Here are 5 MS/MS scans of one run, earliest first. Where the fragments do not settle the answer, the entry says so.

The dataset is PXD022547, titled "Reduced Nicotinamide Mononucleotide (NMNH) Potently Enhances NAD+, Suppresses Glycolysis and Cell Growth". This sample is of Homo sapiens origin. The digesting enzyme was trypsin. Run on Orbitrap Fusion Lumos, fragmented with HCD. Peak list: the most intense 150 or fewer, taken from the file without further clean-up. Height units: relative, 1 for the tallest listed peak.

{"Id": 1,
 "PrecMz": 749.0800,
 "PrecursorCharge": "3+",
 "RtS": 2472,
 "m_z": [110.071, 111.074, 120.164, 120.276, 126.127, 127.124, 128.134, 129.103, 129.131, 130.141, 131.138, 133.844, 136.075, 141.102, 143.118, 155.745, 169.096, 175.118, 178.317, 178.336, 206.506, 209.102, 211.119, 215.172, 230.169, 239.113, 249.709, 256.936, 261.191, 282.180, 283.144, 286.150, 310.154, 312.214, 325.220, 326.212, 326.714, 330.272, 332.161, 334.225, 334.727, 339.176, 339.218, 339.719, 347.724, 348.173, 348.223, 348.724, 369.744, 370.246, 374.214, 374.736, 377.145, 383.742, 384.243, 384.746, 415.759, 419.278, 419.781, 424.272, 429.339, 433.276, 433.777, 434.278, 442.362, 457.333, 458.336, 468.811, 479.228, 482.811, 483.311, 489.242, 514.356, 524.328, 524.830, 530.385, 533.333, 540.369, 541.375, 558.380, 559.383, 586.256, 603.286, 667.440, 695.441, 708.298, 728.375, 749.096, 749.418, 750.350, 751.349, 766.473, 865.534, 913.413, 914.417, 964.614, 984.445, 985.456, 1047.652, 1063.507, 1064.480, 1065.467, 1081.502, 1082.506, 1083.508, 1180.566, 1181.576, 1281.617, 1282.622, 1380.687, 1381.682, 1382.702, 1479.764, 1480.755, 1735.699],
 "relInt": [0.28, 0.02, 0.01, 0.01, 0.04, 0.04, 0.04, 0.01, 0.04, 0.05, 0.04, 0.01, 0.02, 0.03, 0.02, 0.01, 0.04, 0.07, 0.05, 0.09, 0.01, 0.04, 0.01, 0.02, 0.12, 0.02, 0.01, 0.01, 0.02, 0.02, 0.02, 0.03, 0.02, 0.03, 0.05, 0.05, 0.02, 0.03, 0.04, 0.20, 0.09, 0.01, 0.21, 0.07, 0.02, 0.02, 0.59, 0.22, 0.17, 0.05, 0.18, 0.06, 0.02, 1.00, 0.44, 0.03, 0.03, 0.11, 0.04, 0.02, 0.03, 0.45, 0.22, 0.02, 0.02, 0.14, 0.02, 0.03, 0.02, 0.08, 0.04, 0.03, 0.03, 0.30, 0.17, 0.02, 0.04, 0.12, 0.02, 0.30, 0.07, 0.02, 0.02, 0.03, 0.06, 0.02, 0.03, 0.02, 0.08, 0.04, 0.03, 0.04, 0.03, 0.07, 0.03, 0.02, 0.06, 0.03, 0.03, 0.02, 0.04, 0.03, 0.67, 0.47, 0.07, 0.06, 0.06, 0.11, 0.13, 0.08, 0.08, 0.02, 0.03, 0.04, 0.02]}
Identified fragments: 175.118 -> y1 +R; 374.214 -> y3 +AQ; 489.242 -> y4 +D; 603.286 -> y5 +N; 913.413 -> y7 +YF; 984.445 -> y8 +A; 1081.502 -> y9 +P; 1180.566 -> y10 +V; 1281.617 -> y11 +T; 1380.687 -> y12 +V; 1479.764 -> y13 +V; 457.333 -> b2 +[+229.1629]-KV; 558.380 -> b3 +T; 695.441 -> b4 +H; 348.223 -> b4^2; 766.473 -> b5 +A; 383.742 -> b5^2; 865.534 -> b6 +V; 433.276 -> b6^2; 964.614 -> b7 +V; 482.811 -> b7^2; 533.333 -> b8^2 +T; 286.150 -> y2-17; 586.256 -> y5-17; 1063.507 -> y9-18; 1064.480 -> y9-17; 540.369 -> b3-18; 339.218 -> b4-18^2; 374.736 -> b5-18^2; 424.272 -> b6-18^2; 1047.652 -> b8-18; 524.328 -> b8-18^2; 330.272 -> a1; 429.339 -> a2; 530.385 -> a3; 667.440 -> a4; 141.102 -> int PA-28; 169.096 -> int PA; 209.102 -> int HA; 211.119 -> int TH-28; 239.113 -> int TH; 332.161 -> int PAY; 377.145 -> int FND; 479.228 -> int PAYF; 708.298 -> int PAYFND; 110.071 -> imm(H); 136.075 -> imm(Y); 230.169 -> whole tag; 126.127 -> reporter ion; 127.124 -> reporter ion; 128.134 -> reporter ion; 129.131 -> reporter ion; 130.141 -> reporter ion; 131.138 -> reporter ion; 111.074 -> imm(H) M+1; 339.719 -> b4-18^2 M+1; 348.724 -> b4^2 M+1; 384.243 -> b5^2 M+1; 384.746 -> b5^2 M+2; 433.777 -> b6^2 M+1; 434.278 -> b6^2 M+2; 458.336 -> b2 M+1; 483.311 -> b7^2 M+1; 524.830 -> b8-18^2 M+1; 541.375 -> b3-18 M+1; 559.383 -> b3 M+1; 914.417 -> y7 M+1; 985.456 -> y8 M+1; 1082.506 -> y9 M+1; 1083.508 -> y9 M+2; 1181.576 -> y10 M+1; 1282.622 -> y11 M+1; 1381.682 -> y12 M+1; 1480.755 -> y13 M+1
Best hit: [+229.1629]-KVTHAVVTVPAYFNDAQR
How sure: strong, 85%
Other contenders: K[+229.1629]VTHAVVTVPAYFNDAQR (very weak, 15%)
The doubt is over which residue is modified.
Molecular formula: C99[13C]4H162N27[15N]O28

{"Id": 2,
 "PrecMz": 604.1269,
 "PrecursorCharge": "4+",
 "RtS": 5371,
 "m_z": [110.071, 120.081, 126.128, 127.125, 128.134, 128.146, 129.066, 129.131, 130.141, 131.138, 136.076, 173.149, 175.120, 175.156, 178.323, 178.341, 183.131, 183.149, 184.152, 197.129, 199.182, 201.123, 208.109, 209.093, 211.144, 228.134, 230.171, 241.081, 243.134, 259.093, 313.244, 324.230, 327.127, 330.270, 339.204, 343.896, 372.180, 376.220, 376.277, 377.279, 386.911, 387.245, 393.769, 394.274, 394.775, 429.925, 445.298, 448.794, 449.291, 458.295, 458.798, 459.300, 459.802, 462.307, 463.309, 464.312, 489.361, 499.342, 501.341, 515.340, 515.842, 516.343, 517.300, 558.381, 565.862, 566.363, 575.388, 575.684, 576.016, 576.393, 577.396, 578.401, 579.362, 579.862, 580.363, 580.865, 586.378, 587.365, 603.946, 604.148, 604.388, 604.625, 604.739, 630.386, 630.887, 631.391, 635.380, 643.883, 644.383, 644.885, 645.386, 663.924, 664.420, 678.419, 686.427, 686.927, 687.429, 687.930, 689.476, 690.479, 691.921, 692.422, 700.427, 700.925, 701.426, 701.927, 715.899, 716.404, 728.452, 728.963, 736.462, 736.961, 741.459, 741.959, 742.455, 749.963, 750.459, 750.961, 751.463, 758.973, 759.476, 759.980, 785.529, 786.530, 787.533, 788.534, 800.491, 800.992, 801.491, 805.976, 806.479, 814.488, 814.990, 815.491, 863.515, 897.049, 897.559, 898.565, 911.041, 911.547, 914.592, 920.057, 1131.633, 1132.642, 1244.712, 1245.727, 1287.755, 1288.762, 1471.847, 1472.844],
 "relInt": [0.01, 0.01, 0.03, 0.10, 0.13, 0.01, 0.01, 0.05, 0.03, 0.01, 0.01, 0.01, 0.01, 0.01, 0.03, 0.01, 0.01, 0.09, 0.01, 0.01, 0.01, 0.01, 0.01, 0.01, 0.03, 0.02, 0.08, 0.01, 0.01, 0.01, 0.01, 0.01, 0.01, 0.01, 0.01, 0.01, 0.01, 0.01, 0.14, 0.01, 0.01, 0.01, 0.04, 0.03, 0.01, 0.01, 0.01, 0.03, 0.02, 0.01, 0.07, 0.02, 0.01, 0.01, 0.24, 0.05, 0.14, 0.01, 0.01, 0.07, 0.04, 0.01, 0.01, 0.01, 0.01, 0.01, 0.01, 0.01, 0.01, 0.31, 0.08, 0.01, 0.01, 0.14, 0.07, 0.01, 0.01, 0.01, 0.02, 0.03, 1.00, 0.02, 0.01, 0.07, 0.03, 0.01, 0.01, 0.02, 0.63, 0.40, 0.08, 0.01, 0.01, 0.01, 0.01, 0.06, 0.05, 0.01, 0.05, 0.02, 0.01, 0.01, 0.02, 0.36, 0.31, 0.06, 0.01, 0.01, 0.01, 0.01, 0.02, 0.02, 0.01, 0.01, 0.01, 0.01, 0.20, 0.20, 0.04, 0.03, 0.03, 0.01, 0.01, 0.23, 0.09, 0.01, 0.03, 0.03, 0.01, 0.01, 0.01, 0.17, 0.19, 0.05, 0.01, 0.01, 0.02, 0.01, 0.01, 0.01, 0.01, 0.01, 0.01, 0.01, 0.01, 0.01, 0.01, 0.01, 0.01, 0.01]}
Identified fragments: 376.277 -> y1 +K[+229.1629]; 463.309 -> y2 +S; 576.393 -> y3 +I; 689.476 -> y4 +I; 786.530 -> y5 +P; 393.769 -> y5^2; 914.592 -> y6 +Q; 458.798 -> b3^2 +[+229.1629]-K[+72.0211]K[+229.1629]E; 515.340 -> b4^2 +L; 343.896 -> b4^3; 579.862 -> b5^2 +E; 386.911 -> b5^3; 1287.755 -> b6 +E; 644.383 -> b6^2; 429.925 -> b6^3; 700.925 -> b7^2 +I; 750.459 -> b8^2 +V; 814.488 -> b9^2 +Q; 575.684 -> b10^3 +P; 445.298 -> y2-18; 558.381 -> y3-18; 897.559 -> y6-17; 448.794 -> y6-18^2; 635.380 -> b6-18^2; 691.921 -> b7-18^2; 741.459 -> b8-18^2; 805.976 -> b9-17^2; 911.041 -> b11-17^2; 183.149 -> int PI-28; 201.123 -> int IS; 211.144 -> int PI; 228.134 -> int VQ; 241.081 -> int EE-18; 243.134 -> int EL; 259.093 -> int EE; 324.230 -> int PII; 339.204 -> int QPI; 372.180 -> int ELE; 230.171 -> whole tag; 126.128 -> reporter ion; 127.125 -> reporter ion; 128.134 -> reporter ion; 129.131 -> reporter ion; 130.141 -> reporter ion; 131.138 -> reporter ion; 184.152 -> int PI-28 M+1; 377.279 -> y1 M+1; 387.245 -> b5^3 M+1; 394.274 -> y5^2 M+1; 394.775 -> y5^2 M+2; 449.291 -> y6-18^2 M+1; 459.300 -> b3^2 M+1; 459.802 -> b3^2 M+2; 464.312 -> y2 M+1; 515.842 -> b4^2 M+1; 516.343 -> b4^2 M+2; 576.016 -> b10^3 M+1; 577.396 -> y3 M+1; 578.401 -> y3 M+2; 580.363 -> b5^2 M+1; 580.865 -> b5^2 M+2; 644.885 -> b6^2 M+1; 645.386 -> b6^2 M+2; 690.479 -> y4 M+1; 692.422 -> b7-18^2 M+1; 701.426 -> b7^2 M+1; 701.927 -> b7^2 M+2; 741.959 -> b8-18^2 M+1; 742.455 -> b8-18^2 M+2; 750.961 -> b8^2 M+1; 751.463 -> b8^2 M+2; 787.533 -> y5 M+1; 788.534 -> y5 M+2; 806.479 -> b9-17^2 M+1; 814.990 -> b9^2 M+1; 815.491 -> b9^2 M+2; 898.565 -> y6-17 M+1; 911.547 -> b11-17^2 M+1; 1288.762 -> b6 M+1
Best hit: [+229.1629]-K[+72.0211]K[+229.1629]ELEEIVQPIISK[+229.1629]
How sure: weak, 60%
Other contenders: other (weak, 40%)

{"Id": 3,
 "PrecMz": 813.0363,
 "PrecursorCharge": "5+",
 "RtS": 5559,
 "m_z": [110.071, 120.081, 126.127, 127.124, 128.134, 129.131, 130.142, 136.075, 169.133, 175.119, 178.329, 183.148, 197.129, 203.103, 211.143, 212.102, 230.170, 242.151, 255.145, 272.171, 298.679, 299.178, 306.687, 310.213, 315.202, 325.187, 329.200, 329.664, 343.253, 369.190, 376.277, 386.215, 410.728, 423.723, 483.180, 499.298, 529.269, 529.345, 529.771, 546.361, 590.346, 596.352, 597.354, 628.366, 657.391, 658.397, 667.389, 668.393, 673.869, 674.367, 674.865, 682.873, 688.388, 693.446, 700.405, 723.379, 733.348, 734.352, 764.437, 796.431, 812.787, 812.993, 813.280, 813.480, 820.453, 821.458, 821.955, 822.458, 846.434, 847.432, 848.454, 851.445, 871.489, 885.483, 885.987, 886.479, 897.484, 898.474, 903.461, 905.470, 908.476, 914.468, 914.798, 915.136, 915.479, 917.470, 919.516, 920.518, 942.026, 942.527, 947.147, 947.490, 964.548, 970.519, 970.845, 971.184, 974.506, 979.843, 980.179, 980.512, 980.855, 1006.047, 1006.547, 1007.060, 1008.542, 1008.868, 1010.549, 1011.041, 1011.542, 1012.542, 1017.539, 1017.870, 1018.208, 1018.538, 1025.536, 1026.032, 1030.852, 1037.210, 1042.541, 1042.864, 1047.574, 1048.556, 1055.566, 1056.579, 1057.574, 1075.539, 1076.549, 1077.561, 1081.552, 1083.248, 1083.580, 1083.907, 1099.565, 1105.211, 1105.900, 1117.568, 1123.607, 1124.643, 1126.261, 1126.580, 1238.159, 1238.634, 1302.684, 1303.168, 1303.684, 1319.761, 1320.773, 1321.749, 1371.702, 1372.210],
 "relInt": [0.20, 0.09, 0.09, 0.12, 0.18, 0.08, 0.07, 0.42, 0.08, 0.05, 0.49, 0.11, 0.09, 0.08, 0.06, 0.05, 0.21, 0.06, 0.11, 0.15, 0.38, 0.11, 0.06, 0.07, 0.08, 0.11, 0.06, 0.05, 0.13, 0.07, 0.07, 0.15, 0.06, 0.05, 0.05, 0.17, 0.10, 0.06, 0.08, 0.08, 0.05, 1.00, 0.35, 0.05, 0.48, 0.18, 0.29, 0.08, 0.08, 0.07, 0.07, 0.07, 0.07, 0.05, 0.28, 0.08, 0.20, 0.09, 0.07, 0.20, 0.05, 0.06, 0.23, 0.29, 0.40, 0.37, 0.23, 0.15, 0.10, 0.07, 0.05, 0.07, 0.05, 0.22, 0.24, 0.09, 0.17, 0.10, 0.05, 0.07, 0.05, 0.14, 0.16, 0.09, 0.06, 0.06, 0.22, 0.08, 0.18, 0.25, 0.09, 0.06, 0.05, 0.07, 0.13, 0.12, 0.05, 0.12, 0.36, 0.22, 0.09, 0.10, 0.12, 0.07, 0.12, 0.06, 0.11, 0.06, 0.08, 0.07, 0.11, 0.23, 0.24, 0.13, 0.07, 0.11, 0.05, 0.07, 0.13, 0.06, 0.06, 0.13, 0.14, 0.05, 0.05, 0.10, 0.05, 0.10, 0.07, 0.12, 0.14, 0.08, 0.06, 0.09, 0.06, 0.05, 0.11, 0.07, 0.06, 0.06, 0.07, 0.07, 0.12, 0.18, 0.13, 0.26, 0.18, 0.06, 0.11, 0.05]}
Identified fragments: 175.119 -> y1 +R; 272.171 -> y2 +P; 386.215 -> y3 +N; 499.298 -> y4 +L; 596.352 -> y5 +P; 298.679 -> y5^2; 667.389 -> y6 +A; 796.431 -> y7 +E; 897.484 -> y8 +T; 1319.761 -> y12; 1025.536 -> y18^2; 343.253 -> b1 +[+229.1629]-I; 657.391 -> b3 +WQ; 820.453 -> b4 +Y; 919.516 -> b5 +V; 885.483 -> b10^2; 942.026 -> b11^2 +L; 1006.047 -> b12^2 +Q; 1238.159 -> b16^2; 1302.684 -> b17^2 +E; 914.468 -> b18^3 +H; 979.843 -> b20^3 +PV; 1017.539 -> b21^3 +L; 255.145 -> y2-17; 369.190 -> y3-17; 1047.574 -> b13-18^2; 169.133 -> int PV-28; 183.148 -> int PL-28; 197.129 -> int PV; 211.143 -> int PL; 212.102 -> int NP; 242.151 -> int QL; 310.213 -> int PVL; 325.187 -> int PLN; 483.180 -> int SEEH; 110.071 -> imm(H); 120.081 -> imm(F); 136.075 -> imm(Y); 230.170 -> whole tag; 126.127 -> reporter ion; 127.124 -> reporter ion; 128.134 -> reporter ion; 129.131 -> reporter ion; 130.142 -> reporter ion; 597.354 -> y5 M+1; 658.397 -> b3 M+1; 668.393 -> y6 M+1; 821.458 -> b4 M+1; 822.458 -> b4 M+2; 885.987 -> b10^2 M+1; 914.798 -> b18^3 M+1; 915.136 -> b18^3 M+2; 920.518 -> b5 M+1; 942.527 -> b11^2 M+1; 980.179 -> b20^3 M+1; 980.512 -> b20^3 M+2; 980.855 -> b20^3 M+3; 1006.547 -> b12^2 M+1; 1017.870 -> b21^3 M+1; 1018.208 -> b21^3 M+2; 1018.538 -> b21^3 M+3; 1026.032 -> y18^2 M+1; 1320.773 -> y12 M+1
Best hit: [+229.1629]-IWQYVYSK[+229.1629]DQLQTFSEEHPVLLTEAPLNPR picked at isotope +1
How sure: strong, 95%
Molecular formula: C182[13C]8H289N43[15N]2O53

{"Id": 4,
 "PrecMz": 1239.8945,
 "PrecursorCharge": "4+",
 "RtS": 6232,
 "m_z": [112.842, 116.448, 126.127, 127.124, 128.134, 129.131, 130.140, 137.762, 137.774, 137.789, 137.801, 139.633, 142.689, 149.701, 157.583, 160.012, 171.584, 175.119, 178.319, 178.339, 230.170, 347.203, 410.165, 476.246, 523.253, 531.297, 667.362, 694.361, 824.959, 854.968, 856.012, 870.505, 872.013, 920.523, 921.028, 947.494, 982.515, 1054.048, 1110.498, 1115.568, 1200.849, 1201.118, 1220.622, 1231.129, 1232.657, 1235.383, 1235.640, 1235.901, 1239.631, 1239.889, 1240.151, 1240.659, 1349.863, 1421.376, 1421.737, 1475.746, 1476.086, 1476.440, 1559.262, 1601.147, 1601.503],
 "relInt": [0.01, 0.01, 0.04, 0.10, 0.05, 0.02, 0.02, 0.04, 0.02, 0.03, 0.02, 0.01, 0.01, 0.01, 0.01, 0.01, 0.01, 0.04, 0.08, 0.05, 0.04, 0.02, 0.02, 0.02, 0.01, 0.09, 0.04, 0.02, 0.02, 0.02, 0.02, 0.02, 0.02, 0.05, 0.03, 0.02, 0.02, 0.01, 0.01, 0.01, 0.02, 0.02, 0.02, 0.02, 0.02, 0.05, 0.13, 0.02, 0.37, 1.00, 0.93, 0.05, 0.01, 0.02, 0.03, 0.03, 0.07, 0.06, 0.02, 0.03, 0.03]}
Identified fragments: 175.119 -> y1 +R; 347.203 -> y3 +AT; 476.246 -> y4 +E; 920.523 -> y11^2; 531.297 -> b3 +[+229.1629]-SVD; 694.361 -> b4 +Y; 667.362 -> b9^2; 1220.622 -> b20^2; 1054.048 -> b17-17^2; 1235.383 -> parent-17^4; 230.170 -> whole tag; 126.127 -> reporter ion; 127.124 -> reporter ion; 128.134 -> reporter ion; 129.131 -> reporter ion; 130.140 -> reporter ion; 921.028 -> y11^2 M+1; 1235.640 -> parent-17^4 M+1; 1235.901 -> parent-17^4 M+2
Best hit: [+229.1629]-SVDYPC[+57.0215]LLRPSYVLSGSAMNVVFSEDEMK[+229.1629]K[+229.1629]FLEEATR picked at isotope +1
How sure: strong, 85%
Other contenders: other (very weak, 15%)
Molecular formula: C212[13C]12H355N50[15N]3O66S3

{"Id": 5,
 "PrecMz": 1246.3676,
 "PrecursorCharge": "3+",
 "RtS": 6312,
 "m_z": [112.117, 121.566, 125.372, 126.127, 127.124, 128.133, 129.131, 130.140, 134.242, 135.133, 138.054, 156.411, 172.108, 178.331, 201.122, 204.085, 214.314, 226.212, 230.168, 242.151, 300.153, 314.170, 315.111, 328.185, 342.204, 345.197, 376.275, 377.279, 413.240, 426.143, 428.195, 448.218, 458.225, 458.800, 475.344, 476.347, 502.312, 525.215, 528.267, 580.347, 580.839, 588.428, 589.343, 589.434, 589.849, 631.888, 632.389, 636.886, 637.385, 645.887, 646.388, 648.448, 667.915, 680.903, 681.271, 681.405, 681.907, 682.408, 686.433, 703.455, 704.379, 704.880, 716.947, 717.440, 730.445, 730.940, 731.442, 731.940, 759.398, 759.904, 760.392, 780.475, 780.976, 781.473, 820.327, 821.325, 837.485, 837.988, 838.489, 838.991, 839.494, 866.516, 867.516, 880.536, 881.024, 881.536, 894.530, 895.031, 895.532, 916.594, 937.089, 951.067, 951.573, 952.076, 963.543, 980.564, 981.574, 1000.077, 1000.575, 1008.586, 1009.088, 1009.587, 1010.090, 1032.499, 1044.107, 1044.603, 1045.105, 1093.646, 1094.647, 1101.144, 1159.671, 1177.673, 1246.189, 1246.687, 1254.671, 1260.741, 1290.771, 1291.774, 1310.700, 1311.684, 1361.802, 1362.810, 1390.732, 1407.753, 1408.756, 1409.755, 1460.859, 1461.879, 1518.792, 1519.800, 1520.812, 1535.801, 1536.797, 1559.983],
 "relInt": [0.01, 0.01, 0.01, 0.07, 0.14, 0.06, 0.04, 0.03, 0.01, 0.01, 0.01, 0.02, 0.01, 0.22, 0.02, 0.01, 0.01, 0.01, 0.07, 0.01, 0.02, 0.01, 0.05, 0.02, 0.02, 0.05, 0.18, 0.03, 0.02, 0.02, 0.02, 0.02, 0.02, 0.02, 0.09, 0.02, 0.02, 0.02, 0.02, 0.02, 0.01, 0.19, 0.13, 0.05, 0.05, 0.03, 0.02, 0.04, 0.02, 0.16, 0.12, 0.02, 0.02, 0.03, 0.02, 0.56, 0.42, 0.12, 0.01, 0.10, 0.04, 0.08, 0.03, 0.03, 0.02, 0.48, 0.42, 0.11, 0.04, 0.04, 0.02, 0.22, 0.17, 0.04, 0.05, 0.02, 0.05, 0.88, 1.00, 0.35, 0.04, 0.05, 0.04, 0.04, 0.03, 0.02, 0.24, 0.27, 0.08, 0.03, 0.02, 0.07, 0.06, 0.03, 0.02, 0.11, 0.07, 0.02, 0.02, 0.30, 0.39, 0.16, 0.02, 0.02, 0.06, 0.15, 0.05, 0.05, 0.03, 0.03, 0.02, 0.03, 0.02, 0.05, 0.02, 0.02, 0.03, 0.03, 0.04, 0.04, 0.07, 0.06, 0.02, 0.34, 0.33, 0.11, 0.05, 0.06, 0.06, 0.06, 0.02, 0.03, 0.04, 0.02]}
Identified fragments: 376.275 -> y1 +K[+229.1629]; 475.344 -> y2 +V; 588.428 -> y3 +L; 703.455 -> y4 +D; 866.516 -> y5 +Y; 980.564 -> y6 +N; 1093.646 -> y7 +I; 1310.700 -> y9 +GC[+57.0215]; 1407.753 -> y10 +P; 704.379 -> y10^2; 1535.801 -> y11 +Q; 345.197 -> b1 +[+229.1629]-D; 916.594 -> b4 +K[+229.1629]TI; 458.800 -> b4^2; 502.312 -> b5^2 +S; 1177.673 -> b7 +SS; 589.343 -> b7^2; 1290.771 -> b8 +L; 645.887 -> b8^2; 1361.802 -> b9 +A; 681.405 -> b9^2; 1460.859 -> b10 +V; 730.940 -> b10^2; 780.475 -> b11^2 +V; 837.988 -> b12^2 +D; 894.530 -> b13^2 +L; 951.067 -> b14^2 +I; 1008.586 -> b15^2 +D; 1044.107 -> b16^2 +A; 686.433 -> y4-17; 963.543 -> y6-17; 1390.732 -> y10-17; 1518.792 -> y11-17; 759.398 -> y11-18^2; 759.904 -> y11-17^2; 1159.671 -> b7-18; 580.347 -> b7-18^2; 580.839 -> b7-17^2; 636.886 -> b8-18^2; 1000.077 -> b15-17^2; 201.122 -> int IS; 242.151 -> int IQ; 300.153 -> int IDA; 314.170 -> int VVD; 315.111 -> int PGC[+57.0215]; 328.185 -> int VDL; 342.204 -> int DLI; 413.240 -> int LIDA; 428.195 -> int PGC[+57.0215]I; 230.168 -> whole tag; 126.127 -> reporter ion; 127.124 -> reporter ion; 128.133 -> reporter ion; 129.131 -> reporter ion; 130.140 -> reporter ion; 377.279 -> y1 M+1; 476.347 -> y2 M+1; 589.434 -> y3 M+1; 589.849 -> b7^2 M+1; 637.385 -> b8-18^2 M+1; 646.388 -> b8^2 M+1; 681.907 -> b9^2 M+1; 682.408 -> b9^2 M+2; 704.880 -> y10^2 M+1; 731.442 -> b10^2 M+1; 731.940 -> b10^2 M+2; 780.976 -> b11^2 M+1; 781.473 -> b11^2 M+2; 838.489 -> b12^2 M+1; 838.991 -> b12^2 M+2; 839.494 -> b12^2 M+3; 867.516 -> y5 M+1; 895.031 -> b13^2 M+1; 895.532 -> b13^2 M+2; 951.573 -> b14^2 M+1; 952.076 -> b14^2 M+2; 981.574 -> y6 M+1; 1000.575 -> b15-17^2 M+1; 1009.088 -> b15^2 M+1; 1009.587 -> b15^2 M+2; 1010.090 -> b15^2 M+3; 1044.603 -> b16^2 M+1; 1045.105 -> b16^2 M+2; 1094.647 -> y7 M+1; 1291.774 -> b8 M+1; 1362.810 -> b9 M+1; 1408.756 -> y10 M+1; 1409.755 -> y10 M+2; 1519.800 -> y11-17 M+1; 1520.812 -> y11-17 M+2; 1536.797 -> y11 M+1
Best hit: [+229.1629]-DK[+229.1629]TISSSLAVVDLIDAIQPGC[+57.0215]INYDLVK[+229.1629] picked at isotope +2
How sure: very strong, 99%
Molecular formula: C158[13C]12H283N36[15N]3O51S